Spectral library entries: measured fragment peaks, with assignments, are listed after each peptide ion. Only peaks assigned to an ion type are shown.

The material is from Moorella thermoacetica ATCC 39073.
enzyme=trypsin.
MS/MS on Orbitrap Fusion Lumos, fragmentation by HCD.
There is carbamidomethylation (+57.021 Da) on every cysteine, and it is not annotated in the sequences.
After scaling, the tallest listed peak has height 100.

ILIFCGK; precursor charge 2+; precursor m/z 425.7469
120.08	49	immonium F
129.10	27	y1-H2O
130.09	15	y1-NH3
147.11	25	y1
199.18	100	a2
204.13	19	y2
227.18	32	b2
364.17	67	y3
511.23	62	y4
624.32	83	y5
737.40	40	y6
Confidence: confident, 99%